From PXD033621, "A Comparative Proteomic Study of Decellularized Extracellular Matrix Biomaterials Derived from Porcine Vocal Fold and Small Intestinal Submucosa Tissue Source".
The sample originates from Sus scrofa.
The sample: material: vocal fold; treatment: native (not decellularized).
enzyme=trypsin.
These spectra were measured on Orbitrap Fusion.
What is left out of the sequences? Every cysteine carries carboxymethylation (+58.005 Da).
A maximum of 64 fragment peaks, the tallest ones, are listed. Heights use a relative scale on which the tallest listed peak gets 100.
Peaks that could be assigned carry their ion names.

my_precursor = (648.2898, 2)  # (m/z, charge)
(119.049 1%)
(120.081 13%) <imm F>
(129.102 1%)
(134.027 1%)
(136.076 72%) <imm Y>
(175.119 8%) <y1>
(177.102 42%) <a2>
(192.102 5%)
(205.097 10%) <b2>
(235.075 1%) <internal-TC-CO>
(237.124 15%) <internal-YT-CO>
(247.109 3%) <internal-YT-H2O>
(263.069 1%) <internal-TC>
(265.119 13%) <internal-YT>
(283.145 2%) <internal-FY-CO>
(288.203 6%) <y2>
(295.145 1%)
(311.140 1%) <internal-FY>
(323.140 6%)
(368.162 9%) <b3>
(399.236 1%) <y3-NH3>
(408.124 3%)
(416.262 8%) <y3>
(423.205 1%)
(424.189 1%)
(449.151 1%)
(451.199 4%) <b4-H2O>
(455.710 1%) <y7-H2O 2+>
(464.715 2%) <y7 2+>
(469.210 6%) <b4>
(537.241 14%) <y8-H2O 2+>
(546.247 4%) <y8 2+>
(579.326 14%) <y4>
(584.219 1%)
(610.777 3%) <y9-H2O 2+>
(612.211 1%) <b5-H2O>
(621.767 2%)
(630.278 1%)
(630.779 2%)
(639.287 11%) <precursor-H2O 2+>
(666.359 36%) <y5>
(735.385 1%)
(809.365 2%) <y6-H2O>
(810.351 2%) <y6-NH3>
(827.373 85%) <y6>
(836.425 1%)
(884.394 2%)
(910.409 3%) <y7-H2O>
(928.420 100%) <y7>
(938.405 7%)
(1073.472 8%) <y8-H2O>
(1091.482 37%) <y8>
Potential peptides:
- GFYTCSYQLR [99%]
Mods: only the fixed ones
Molecular formula: C58H82N14O18S
Monoisotopic mass: 1294.5652 Da
Bonds covered: 8 of 9
Observed mass: 1294.565 Da
Order taken from the database: G1-F2